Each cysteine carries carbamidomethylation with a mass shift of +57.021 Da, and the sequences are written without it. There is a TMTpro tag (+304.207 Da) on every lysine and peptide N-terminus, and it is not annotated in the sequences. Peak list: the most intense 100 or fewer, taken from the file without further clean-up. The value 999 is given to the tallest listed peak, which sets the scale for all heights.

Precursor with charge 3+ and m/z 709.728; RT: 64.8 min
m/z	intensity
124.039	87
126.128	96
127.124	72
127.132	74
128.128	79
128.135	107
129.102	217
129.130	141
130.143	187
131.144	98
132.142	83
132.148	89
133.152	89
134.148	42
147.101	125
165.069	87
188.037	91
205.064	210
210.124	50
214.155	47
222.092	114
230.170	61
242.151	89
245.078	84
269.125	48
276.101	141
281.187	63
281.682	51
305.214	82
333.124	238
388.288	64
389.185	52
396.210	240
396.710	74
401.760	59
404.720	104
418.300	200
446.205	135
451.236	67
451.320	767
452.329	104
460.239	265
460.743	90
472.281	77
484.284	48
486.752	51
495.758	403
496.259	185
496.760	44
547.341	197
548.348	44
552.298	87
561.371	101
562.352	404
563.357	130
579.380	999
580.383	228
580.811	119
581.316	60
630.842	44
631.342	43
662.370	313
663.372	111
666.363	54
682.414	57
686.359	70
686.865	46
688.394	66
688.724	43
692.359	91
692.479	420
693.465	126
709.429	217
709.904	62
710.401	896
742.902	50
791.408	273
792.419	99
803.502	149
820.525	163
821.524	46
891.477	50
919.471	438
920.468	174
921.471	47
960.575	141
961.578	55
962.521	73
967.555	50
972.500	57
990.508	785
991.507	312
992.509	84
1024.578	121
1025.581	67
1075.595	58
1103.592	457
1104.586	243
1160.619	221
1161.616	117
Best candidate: IEDEQALGM(ox)QLQK
How sure: 99%
Modifications: oxidation on M9
Elemental formula: C79[13C]14H157N19[15N]4O30S
Calculated monoisotopic mass: 2126.1539 Da
Share of listed intensity explained: 67%
Bonds covered: 11 of 12
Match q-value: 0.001
Source protein: Myosin-1 (MYH1, P12882)
Protein positions: 1098-1110
Organism: Homo sapiens
Neutral mass: 2126.162 Da
Residues whose order the peaks leave open: Q10-L11
Peak identities: y2 579.38; b6 990.51; y1 451.32; b7 1103.59; b5 919.47; y2-NH3 562.35; b3 662.37; b6 isotope 991.51; b4 791.41; b7 isotope 1104.59; internal-GM(ox)Q 333.12; y2 isotope 580.38; b8 1160.62; internal-GM(ox) 205.06; b1 418.30; b2 547.34; tag reporter 130.14; b5 isotope 920.47; y4 820.53; y4-NH3 803.50; tag reporter 129.13; internal-M(ox)Q 276.10; y6-CH4SO 960.58; internal-LGM(ox)Q 446.21; y2-NH3 isotope 563.36; y6 1024.58; b8 isotope 1161.62; b3 isotope 663.37; tag reporter 128.14; y1 isotope 452.33; y2-H2O 561.37; b4 isotope 792.42; tag reporter 131.14; tag reporter 126.13; tag reporter 132.15; tag reporter 133.15; internal-QL 242.15; internal-ED 245.08; b6 2nd isotope 992.51; tag reporter 132.14; intact tag 305.21; tag reporter 128.13; tag reporter 127.13; a6 962.52; tag reporter 127.12; y6 isotope 1025.58; parent-CH4SO^3 688.39; a7 1075.60; b6-H2O 972.50; y6-CH4SO isotope 961.58; internal-M(ox)QL 389.19; y2-NH3^2 281.68; y5 967.56; a5 891.48; y5^2 484.28; b5 2nd isotope 921.47; internal-QL-CO 214.16; y4 isotope 821.52; b2 isotope 548.35; parent-CH4SO^3 isotope 688.72; tag reporter 134.15

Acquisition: Taxonomy: Homo sapiens. Conditions of this sample: strain: BT245; material: cells; genotype: H3K27M mutant (parental); health: diffuse midline glioma, H3K27-altered; treatment: untreated; medium: tumour stem medium; extract: HLA class I immunoprecipitation (W6/32). The proteins underwent trypsin digestion. Instrument and fragmentation method: Orbitrap Exploris 480, HCD.